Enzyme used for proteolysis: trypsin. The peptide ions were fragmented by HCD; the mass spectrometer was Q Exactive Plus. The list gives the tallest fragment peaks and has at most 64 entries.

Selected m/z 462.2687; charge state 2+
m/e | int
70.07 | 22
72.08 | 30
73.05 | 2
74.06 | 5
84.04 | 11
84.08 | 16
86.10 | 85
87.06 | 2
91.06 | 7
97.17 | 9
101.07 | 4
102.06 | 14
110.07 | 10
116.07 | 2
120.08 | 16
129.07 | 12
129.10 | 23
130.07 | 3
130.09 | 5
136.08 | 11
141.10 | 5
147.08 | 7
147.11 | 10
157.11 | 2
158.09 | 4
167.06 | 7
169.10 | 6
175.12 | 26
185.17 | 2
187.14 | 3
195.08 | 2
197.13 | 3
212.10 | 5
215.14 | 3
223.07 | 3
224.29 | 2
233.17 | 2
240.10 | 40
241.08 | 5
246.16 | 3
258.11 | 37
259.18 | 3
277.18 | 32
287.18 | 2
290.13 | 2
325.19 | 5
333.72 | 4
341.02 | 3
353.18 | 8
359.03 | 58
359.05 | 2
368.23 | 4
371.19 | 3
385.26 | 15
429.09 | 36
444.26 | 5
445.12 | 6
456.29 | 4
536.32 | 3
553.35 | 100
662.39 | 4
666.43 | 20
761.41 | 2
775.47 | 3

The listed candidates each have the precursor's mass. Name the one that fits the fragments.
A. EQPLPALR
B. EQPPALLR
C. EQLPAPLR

C fits best. b and y ions matched: 5 for A, 4 for B and 9 for C.

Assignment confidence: 99%
Fragment annotation: 70.07 -> P immonium | 84.04 -> E-H2O immonium | 86.10 -> L/I immonium | 101.07 -> Q immonium | 102.06 -> a1 | 141.10 -> int. PA-CO | 157.11 -> y1-H2O | 158.09 -> y1-NH3 | 169.10 -> int. PA | 175.12 -> y1 | 240.10 -> b2-H2O | 241.08 -> b2-NH3 | 258.11 -> b2 | 277.18 -> y5^2 | 333.72 -> y6^2 | 353.18 -> b3-H2O | 368.23 -> y3-NH3 | 371.19 -> b3 | 385.26 -> y3 | 456.29 -> y4 | 536.32 -> y5-NH3 | 553.35 -> y5 | 666.43 -> y6